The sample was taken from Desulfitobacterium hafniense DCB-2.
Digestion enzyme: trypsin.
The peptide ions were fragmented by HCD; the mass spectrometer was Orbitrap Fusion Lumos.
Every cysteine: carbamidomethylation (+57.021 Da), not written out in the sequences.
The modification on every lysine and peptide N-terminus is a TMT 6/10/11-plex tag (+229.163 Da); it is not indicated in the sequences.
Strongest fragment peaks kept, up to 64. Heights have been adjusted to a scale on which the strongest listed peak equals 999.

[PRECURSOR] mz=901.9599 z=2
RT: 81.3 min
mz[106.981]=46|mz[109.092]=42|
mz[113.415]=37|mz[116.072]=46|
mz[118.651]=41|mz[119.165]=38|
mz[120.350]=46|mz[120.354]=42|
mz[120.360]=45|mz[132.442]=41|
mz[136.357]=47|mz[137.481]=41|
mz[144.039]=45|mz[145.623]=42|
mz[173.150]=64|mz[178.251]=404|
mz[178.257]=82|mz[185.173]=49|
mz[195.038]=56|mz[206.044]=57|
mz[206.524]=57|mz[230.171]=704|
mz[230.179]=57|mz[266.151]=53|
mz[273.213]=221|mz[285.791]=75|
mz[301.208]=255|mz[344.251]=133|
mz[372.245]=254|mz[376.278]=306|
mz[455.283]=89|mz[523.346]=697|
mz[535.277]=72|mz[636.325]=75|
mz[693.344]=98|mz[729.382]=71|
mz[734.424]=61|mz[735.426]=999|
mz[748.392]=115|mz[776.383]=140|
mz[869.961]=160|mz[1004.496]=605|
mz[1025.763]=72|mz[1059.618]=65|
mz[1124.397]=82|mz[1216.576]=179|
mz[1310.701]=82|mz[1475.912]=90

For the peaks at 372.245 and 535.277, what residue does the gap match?
Measured gap 163.032 versus residue mass 163.030: a match to methionine (M) with dioxidation.

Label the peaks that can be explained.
{"tag ion": 230.17, "a1": 273.21, "b1": 301.21, "a2": 344.25, "b2": 372.25, "y1": 376.28, "y2": 523.35, "b3": 535.28, "b4": 636.33, "b5": 693.34, "y4": 735.43, "b6-CH4SO": 776.38, "precursor-CH4SO++": 869.96, "b8-CH4SO": 1004.50, "b10-CH4SO": 1216.58}

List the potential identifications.
AAM(diox)TGM(ox)LDPDFK
Match confidence: fairly high, 90%

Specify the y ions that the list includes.
y1, y2 and y4.